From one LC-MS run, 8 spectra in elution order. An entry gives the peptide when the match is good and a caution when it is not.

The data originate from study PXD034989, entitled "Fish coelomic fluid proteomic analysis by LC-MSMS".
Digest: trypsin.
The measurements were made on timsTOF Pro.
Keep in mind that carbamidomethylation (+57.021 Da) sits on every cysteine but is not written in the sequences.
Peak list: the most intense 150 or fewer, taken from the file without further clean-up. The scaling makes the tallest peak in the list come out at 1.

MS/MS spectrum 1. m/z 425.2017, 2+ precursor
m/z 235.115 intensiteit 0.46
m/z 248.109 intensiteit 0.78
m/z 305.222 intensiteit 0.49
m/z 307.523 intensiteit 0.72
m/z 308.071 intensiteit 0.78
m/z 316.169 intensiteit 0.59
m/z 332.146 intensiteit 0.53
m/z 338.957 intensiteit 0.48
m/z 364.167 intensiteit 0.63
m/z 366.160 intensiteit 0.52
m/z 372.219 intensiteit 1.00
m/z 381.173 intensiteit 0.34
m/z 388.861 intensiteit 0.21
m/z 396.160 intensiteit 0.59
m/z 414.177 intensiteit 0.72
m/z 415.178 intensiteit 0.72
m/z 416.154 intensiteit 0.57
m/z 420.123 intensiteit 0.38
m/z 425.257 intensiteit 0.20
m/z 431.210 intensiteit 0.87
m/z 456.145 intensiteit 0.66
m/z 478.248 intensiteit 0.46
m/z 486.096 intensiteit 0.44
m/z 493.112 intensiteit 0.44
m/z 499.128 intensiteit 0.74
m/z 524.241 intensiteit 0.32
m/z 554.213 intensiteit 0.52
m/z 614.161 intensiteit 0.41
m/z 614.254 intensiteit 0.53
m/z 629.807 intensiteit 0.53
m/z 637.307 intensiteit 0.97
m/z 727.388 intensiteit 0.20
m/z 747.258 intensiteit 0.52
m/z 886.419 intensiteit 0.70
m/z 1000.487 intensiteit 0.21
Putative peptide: unidentified

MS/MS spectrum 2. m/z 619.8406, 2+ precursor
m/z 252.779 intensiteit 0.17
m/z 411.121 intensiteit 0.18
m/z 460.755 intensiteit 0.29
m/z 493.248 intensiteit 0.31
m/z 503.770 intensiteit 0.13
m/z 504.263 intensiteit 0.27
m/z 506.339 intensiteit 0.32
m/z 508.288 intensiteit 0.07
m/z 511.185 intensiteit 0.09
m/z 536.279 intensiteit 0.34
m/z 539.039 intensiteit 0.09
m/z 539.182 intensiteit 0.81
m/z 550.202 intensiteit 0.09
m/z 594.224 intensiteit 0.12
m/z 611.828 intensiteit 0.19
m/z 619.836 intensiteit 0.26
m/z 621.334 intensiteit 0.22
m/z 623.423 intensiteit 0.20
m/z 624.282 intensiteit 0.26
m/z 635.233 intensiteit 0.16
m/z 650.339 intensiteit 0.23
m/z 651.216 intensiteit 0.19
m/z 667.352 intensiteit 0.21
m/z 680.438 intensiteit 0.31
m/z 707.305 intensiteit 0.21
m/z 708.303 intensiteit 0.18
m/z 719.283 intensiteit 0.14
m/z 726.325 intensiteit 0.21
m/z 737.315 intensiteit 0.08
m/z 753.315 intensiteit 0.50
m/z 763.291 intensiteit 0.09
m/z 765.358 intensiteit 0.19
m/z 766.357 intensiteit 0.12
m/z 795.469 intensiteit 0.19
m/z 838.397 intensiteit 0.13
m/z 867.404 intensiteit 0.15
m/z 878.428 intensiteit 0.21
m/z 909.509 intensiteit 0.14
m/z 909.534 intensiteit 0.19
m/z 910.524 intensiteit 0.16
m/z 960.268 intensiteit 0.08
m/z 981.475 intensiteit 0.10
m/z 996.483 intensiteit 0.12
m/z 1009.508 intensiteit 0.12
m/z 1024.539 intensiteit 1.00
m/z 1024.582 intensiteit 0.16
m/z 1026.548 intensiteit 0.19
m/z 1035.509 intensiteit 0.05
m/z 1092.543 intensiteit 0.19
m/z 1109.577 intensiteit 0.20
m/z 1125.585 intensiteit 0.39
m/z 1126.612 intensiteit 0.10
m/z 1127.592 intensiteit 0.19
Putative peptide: LTDNDGHLIIK (0.98)
Error: -0.0 ppm
Ions assigned:
ion	m/z
y5	623.423
y6	680.438
y7	795.469
y8	909.509
y9	1024.539
y10	1125.585
b7	753.315
y9-18(2+)	503.770
y9-17(2+)	504.263
parent(2+)	619.836

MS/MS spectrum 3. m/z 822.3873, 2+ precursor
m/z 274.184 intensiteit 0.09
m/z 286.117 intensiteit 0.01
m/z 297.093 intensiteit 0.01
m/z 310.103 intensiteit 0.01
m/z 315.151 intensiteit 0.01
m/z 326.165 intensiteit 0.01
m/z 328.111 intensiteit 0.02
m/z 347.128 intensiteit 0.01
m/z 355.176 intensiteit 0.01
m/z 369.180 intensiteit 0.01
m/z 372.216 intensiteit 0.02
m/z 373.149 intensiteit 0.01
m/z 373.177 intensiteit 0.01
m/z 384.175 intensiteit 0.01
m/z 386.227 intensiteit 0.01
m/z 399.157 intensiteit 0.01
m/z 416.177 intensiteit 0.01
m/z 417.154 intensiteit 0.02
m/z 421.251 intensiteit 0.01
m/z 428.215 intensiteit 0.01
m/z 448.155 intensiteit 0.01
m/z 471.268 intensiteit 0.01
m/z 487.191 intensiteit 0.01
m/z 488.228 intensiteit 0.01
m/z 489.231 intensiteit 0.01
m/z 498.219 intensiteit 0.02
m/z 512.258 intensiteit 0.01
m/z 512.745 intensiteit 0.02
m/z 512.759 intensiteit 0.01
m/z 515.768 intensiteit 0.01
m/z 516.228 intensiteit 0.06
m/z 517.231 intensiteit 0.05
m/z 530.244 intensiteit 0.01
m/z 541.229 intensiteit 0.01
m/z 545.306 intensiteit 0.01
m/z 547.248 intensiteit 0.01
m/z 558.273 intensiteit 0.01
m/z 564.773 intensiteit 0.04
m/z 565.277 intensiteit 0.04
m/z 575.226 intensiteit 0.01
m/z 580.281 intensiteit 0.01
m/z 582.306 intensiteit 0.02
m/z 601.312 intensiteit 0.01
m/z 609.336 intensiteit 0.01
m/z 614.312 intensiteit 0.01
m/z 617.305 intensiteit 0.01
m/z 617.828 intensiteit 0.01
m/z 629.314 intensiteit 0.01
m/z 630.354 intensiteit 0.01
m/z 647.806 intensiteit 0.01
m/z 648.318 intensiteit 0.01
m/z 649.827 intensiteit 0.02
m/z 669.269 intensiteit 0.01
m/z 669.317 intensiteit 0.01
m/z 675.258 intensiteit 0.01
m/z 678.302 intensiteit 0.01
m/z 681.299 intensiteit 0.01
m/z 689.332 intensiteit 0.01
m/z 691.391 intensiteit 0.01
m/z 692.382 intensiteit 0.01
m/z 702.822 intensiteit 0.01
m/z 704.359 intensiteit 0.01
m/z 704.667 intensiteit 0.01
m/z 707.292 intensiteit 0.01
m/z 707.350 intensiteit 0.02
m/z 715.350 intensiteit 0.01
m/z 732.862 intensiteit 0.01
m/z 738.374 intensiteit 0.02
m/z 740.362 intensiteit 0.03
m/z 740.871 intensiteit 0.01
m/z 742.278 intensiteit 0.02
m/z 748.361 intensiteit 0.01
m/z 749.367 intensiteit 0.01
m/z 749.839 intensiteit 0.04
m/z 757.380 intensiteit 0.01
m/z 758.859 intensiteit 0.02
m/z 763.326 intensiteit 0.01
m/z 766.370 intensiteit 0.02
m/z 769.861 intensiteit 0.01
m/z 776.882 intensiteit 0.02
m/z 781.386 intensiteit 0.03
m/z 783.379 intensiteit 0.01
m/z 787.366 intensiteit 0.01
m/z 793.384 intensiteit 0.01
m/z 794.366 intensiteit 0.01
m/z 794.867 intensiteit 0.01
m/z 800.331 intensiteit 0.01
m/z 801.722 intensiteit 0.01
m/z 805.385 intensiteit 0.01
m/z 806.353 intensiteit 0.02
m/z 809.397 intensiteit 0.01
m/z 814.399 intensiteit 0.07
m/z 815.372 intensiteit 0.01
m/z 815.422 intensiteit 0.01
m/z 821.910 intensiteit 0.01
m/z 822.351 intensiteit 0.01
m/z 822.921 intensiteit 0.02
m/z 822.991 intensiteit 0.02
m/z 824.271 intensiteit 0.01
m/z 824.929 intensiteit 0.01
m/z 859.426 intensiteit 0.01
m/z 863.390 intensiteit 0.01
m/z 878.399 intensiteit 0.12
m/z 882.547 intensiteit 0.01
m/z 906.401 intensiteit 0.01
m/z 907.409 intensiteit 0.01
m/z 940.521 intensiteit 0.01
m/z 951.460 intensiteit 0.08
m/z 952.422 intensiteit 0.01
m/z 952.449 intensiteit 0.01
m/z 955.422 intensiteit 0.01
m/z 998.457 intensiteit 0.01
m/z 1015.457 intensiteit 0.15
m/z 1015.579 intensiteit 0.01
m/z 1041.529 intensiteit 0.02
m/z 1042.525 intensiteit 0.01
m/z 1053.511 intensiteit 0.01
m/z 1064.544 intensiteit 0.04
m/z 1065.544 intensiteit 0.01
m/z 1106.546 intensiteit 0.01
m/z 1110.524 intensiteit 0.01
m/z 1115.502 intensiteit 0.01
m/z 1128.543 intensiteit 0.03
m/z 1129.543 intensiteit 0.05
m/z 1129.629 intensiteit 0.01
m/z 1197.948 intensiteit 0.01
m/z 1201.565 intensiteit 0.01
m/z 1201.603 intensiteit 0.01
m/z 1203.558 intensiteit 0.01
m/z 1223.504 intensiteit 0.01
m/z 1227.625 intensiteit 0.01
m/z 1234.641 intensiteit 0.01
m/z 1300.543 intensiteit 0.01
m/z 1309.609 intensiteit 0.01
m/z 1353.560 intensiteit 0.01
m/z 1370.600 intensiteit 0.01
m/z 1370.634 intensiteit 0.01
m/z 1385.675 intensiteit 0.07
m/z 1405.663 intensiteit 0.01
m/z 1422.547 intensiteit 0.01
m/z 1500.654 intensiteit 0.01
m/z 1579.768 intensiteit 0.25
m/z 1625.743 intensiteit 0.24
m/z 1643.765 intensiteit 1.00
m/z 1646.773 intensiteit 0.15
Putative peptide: EESAVIHGEM[+15.9949]VGDVR (0.99)
Error: -1.2 ppm
Ions assigned:
ion	m/z
y2	274.184
y5	545.306
y8	878.399
y9	1015.457
y10	1128.543
y10(2+)	564.773
y11(2+)	614.312
y12(2+)	649.827
y13	1385.675
b4	417.154
b5	516.228
b6	629.314
b7	766.370
y7-64	757.380
y8-64	814.399
y9-64	951.460
y10-64	1064.544
y10-18	1110.524
y11-64(2+)	582.306
y12-64	1234.641
y12-64(2+)	617.828
b3-18	328.111
b5-18	498.219
b7-18	748.361
b8-18	805.385
b10-18(2+)	541.229
a7	738.374
parent	1643.765
internal AVIH	421.251
y10(2+) M+1	565.277
b7-18 M+1	749.367
y10-64 M+1	1065.544

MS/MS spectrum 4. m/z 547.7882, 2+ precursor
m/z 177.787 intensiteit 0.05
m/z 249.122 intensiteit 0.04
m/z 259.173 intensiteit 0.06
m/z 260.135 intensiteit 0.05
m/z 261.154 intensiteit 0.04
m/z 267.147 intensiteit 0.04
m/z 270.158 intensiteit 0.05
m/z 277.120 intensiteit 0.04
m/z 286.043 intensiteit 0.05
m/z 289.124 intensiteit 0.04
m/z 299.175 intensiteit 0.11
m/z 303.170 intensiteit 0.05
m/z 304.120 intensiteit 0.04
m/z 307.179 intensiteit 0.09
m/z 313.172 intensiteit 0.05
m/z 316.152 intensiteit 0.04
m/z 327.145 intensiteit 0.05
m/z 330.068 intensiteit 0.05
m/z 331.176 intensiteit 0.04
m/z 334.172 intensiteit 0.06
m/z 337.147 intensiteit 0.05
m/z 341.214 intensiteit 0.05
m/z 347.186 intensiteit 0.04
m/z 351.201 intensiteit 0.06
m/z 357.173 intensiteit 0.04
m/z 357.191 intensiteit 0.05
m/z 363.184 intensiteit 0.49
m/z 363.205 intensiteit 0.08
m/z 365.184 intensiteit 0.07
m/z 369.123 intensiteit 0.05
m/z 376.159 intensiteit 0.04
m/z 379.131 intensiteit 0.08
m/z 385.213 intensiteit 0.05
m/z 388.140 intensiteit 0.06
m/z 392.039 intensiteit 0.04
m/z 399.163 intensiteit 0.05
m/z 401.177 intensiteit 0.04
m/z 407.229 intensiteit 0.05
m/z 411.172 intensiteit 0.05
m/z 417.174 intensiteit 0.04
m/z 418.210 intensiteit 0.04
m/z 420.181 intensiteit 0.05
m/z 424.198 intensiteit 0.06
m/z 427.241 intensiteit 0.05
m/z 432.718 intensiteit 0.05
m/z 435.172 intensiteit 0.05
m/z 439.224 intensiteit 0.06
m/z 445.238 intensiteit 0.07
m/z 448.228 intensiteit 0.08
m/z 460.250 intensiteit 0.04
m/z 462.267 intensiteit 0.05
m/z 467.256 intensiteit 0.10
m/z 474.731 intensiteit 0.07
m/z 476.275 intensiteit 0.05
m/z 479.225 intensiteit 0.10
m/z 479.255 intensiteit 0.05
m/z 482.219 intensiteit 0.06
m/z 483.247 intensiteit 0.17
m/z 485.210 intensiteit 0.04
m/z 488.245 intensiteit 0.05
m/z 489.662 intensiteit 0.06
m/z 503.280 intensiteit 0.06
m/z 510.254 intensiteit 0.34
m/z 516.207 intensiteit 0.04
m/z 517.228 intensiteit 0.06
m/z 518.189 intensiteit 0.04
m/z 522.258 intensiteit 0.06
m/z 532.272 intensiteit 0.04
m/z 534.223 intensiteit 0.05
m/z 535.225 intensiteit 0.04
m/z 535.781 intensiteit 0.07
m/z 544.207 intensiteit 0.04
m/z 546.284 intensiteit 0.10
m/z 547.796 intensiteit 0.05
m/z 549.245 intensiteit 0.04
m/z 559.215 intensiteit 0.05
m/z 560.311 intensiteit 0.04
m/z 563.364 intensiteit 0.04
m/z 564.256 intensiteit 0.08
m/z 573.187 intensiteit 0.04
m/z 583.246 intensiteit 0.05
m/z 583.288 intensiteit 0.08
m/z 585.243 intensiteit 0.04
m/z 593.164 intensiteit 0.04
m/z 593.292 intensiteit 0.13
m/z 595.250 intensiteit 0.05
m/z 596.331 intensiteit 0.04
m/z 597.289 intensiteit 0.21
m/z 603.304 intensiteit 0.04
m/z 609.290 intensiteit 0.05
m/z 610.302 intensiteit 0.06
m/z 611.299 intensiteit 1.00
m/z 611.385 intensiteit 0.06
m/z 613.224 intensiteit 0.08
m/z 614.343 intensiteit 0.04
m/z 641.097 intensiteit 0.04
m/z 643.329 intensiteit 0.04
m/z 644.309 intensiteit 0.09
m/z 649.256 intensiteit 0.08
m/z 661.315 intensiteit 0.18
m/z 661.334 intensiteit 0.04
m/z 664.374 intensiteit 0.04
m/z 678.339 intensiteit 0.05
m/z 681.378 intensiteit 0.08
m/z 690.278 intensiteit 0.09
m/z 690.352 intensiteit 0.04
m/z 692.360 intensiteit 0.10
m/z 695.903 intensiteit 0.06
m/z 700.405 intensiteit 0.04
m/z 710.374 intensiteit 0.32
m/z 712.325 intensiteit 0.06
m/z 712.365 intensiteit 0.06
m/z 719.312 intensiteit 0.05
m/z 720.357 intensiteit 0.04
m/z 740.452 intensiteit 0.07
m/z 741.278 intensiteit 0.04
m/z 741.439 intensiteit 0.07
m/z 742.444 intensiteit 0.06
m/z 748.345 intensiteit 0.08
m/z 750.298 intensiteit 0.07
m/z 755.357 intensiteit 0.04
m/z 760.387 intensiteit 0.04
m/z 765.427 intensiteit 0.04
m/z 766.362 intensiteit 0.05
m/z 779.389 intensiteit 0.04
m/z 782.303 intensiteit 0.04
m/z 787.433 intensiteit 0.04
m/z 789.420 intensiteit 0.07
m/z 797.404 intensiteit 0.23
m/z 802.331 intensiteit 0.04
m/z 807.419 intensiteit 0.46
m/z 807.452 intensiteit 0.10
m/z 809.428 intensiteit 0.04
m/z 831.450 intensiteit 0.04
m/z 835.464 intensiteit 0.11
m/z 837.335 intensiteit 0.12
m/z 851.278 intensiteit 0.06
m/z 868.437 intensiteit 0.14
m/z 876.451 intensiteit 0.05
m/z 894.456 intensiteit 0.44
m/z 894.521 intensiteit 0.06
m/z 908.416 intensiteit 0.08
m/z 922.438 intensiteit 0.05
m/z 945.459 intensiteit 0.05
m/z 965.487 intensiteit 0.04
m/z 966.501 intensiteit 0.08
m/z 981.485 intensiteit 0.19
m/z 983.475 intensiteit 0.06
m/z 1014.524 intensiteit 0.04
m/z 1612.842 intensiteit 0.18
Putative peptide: LSSPVTFTDK (0.99)
Error: -3.4 ppm
Ions assigned:
ion	m/z
y3	363.184
y4	510.254
y5	611.299
y6	710.374
y7	807.419
y8	894.456
y9	981.485
b4	385.213
y5-18	593.292
y6-18	692.360
y7-18	789.420
y8-18	876.451
y8-17(2+)	439.224
internal PVTFTD	661.315

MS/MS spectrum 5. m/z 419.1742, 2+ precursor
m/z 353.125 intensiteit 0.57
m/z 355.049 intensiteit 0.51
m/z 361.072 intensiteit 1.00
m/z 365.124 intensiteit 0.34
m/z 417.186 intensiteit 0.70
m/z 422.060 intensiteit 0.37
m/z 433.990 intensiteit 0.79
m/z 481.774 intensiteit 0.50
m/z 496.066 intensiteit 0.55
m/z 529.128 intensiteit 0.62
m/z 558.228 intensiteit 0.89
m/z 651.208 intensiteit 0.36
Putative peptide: unassigned

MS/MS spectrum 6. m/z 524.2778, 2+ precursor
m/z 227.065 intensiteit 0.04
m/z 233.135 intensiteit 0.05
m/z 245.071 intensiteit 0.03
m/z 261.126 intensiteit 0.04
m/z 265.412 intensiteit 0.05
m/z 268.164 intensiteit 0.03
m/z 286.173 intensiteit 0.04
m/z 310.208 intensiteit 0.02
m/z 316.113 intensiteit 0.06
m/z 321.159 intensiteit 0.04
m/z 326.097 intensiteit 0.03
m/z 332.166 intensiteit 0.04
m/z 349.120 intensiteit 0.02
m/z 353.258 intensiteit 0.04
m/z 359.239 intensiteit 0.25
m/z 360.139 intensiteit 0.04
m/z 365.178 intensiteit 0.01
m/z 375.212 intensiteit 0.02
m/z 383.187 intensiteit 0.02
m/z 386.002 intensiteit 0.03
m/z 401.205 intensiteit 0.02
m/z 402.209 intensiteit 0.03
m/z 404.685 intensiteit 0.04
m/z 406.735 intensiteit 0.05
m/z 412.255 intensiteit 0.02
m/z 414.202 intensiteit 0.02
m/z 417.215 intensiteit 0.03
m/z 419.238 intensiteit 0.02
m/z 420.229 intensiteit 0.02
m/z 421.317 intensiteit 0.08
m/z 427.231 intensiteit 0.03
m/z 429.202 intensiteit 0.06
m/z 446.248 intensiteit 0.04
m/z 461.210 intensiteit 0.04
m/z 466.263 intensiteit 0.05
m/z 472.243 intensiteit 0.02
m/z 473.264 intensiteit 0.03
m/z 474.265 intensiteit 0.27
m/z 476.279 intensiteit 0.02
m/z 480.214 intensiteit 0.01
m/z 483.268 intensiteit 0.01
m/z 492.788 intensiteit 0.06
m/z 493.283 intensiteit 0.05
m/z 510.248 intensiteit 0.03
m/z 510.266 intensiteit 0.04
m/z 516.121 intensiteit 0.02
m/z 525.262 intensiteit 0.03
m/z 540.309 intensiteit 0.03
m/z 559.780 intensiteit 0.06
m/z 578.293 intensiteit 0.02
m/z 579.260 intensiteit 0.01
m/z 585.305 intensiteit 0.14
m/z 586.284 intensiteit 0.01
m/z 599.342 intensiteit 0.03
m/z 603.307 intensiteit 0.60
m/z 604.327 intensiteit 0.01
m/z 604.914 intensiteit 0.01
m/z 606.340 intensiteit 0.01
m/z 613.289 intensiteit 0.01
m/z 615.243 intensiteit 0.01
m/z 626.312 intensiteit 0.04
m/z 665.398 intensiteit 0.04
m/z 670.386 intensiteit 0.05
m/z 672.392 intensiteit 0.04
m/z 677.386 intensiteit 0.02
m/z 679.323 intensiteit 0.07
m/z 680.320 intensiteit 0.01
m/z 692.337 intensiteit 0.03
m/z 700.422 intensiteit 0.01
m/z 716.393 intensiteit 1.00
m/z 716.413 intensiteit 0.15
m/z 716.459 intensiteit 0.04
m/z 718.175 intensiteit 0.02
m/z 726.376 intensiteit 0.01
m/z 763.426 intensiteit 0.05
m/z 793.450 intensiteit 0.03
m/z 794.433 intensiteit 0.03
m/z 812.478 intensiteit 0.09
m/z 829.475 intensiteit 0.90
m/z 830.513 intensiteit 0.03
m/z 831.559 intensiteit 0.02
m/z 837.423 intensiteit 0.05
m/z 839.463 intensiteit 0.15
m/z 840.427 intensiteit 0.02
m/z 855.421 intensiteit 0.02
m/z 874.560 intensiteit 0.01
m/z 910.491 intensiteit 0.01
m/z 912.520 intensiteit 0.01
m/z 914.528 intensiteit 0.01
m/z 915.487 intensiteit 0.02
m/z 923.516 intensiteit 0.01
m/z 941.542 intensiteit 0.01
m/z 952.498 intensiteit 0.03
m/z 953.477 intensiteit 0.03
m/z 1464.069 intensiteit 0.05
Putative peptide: AM[+15.9949]LLEDALR (0.90)
Error: -1.9 ppm
Ions assigned:
ion	m/z
y3	359.239
y4	474.265
y5	603.307
y6	716.393
y7	829.475
b3	332.166
y5-17	586.284
b3-64	268.164
b4-18	427.231
b8-18	855.421
internal M[+15.9949]L	261.126
internal EDA	316.113

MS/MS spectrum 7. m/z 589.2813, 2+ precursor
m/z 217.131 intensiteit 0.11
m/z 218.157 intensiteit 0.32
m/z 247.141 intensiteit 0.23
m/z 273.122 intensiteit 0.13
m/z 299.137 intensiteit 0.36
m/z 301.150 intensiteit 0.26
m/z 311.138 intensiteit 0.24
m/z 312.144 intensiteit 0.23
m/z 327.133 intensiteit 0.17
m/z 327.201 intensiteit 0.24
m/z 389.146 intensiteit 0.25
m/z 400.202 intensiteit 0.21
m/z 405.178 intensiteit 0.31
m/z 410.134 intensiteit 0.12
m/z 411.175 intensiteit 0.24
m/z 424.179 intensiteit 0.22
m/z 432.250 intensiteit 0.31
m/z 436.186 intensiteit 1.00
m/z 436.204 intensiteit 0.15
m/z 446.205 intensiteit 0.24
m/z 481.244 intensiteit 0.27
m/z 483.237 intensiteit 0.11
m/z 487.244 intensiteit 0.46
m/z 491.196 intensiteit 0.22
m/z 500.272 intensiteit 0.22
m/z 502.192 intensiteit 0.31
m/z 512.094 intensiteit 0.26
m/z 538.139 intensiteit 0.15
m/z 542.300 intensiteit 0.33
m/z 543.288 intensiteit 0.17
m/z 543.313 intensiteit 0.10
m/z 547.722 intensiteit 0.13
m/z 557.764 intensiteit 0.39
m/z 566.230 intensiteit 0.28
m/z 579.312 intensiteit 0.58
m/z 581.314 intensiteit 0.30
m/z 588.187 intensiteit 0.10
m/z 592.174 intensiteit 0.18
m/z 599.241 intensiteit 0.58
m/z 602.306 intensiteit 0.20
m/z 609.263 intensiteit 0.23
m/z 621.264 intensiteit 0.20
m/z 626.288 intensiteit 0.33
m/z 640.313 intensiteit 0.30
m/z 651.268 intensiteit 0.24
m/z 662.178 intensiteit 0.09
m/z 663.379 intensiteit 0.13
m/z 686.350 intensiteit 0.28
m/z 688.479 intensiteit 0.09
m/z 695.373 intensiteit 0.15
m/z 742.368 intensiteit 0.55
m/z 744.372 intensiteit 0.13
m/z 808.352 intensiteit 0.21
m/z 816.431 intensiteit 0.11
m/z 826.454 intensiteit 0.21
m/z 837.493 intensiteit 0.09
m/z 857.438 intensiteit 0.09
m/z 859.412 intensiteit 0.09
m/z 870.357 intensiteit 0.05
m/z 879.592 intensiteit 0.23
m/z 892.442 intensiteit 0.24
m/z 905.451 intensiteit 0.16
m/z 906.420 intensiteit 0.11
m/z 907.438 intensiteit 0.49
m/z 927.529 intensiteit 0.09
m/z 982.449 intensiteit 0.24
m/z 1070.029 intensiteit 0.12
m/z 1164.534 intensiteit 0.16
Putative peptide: unidentified

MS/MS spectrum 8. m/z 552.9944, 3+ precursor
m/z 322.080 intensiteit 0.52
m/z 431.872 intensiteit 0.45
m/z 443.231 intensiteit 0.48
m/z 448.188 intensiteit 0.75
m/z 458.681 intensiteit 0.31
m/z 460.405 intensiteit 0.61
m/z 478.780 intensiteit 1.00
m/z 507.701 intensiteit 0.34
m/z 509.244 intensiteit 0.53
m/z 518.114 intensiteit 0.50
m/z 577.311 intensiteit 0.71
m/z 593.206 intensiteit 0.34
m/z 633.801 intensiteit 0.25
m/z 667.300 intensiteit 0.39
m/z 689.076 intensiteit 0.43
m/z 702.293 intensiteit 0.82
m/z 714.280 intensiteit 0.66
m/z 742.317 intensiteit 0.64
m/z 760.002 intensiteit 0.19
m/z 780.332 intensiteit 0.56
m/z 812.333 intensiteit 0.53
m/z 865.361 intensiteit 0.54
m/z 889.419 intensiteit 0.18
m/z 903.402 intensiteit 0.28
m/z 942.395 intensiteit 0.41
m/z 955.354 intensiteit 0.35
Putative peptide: no confident match